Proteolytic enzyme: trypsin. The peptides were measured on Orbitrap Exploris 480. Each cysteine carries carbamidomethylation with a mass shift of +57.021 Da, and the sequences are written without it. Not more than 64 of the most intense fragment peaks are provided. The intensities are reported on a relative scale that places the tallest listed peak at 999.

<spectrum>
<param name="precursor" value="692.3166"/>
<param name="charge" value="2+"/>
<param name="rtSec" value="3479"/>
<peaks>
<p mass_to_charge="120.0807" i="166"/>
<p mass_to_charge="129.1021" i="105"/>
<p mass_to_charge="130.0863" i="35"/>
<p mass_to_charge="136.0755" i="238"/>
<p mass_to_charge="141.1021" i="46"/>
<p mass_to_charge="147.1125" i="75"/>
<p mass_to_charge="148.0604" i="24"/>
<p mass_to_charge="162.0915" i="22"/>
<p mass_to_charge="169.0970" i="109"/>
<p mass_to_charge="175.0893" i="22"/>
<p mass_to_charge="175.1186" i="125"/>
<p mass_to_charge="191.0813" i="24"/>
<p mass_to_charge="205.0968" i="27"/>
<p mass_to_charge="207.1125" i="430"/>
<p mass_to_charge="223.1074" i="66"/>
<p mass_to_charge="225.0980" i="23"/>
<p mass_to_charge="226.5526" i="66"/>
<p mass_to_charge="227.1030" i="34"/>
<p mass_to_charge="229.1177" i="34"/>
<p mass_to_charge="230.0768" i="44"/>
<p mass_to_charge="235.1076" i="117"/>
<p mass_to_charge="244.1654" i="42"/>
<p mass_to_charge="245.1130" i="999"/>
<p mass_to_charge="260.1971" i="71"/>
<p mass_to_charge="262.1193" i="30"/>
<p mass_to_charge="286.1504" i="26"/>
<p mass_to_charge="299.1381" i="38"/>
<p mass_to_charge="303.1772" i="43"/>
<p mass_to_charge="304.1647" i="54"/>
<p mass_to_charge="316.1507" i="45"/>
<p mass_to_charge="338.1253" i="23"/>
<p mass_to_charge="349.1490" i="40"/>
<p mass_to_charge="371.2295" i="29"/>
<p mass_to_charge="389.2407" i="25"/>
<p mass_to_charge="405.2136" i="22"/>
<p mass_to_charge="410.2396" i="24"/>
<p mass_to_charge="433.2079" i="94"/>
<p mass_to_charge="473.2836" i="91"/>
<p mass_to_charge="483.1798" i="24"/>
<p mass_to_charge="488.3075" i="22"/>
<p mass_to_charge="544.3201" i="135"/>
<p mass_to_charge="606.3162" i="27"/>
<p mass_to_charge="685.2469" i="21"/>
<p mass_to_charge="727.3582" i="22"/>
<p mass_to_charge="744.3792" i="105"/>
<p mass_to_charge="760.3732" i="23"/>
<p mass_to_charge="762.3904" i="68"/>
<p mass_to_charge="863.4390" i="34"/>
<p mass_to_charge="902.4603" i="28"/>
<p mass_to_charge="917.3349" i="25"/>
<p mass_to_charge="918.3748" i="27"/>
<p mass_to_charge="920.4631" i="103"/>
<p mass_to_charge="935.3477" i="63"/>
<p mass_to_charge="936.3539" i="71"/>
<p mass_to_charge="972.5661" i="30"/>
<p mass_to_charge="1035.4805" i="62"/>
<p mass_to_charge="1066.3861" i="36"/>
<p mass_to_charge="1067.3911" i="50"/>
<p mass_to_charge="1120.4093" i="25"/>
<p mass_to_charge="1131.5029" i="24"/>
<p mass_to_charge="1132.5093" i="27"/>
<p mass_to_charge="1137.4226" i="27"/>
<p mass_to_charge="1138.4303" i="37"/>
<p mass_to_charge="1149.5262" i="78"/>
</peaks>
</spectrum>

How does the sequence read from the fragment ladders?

The neutral mass calculated from the precursor m/z 692.3166 and charge 2+ is 1382.619 Da.

y fragments, read from the C-terminus, starting with one water and one proton (19.018):
y1 175.1186: +156.1008 = R
y2 303.1772: +128.0586 = Q
y4 473.2836: +170.1064 = tentatively A + V, or G + L/I, order unknown
y5 544.3201: +71.0365 = A
y(n) 762.3904: +218.0703 = tentatively A + M(+15.99), or M + S, order unknown
y(n) 863.4390: +101.0486 = T
y(n) 920.4631: +57.0241 = G
y(n) 1035.4805: +115.0174 = D
y(n) 1149.5262: +114.0457 = N
Last y -> MH+ (whole peptide): 234.10 = tentatively A + Y, or F + S, or H + P, order unknown

Starting from a proton (1.007), the b series reads from the N-terminus:
b2 235.1076: +234.1003 = tentatively A + Y, or F + S, or H + P, order unknown
b3 349.1490: +114.0414 = N

These steps get as far as [gap 234.1003]NDGT[gap 218.0703]A[gap 170.1064]QR, leaving the gaps open.

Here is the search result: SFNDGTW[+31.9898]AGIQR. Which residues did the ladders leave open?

234.1003 Da is SF, whose residues add up to 234.100.
218.0703 Da is W[+31.9898], whose residues add up to 218.069.
170.1064 Da is GI, whose residues add up to 170.106.
Peptide mass: 1382.621 Da (calculated).

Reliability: good
Peak assignments:
* 175.1186 = y1
* 303.1772 = y2
* 473.2836 = y4
* 544.3201 = y5
* 762.3904 = y6
* 863.4390 = y7
* 920.4631 = y8
* 1035.4805 = y9
* 1149.5262 = y10
* 235.1076 = b2
* 349.1490 = b3
* 286.1504 = y2-NH3
* 1132.5093 = y10-NH3
* 207.1125 = a2
* 120.0807 = Imm-F